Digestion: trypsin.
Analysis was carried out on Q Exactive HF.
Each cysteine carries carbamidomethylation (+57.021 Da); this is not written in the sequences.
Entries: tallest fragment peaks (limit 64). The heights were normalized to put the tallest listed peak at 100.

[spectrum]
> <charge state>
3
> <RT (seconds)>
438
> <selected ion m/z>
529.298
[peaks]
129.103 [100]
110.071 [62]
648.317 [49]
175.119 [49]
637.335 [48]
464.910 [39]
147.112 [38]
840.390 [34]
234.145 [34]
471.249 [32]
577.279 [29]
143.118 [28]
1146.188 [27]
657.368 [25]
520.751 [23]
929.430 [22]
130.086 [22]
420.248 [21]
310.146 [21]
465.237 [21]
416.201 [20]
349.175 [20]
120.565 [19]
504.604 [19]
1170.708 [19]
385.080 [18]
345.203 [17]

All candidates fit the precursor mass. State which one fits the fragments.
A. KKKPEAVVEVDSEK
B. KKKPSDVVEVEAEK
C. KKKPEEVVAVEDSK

C
In terms of matched b and y ions, the counts are 3 for A, 2 for B and 7 for C.

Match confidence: confident
Matched peaks:
  129.103 b2^2
  130.086 y1-NH3
  147.112 y1
  234.145 y2
  349.175 y3
  420.248 b7^2
  577.279 y5
  648.317 y6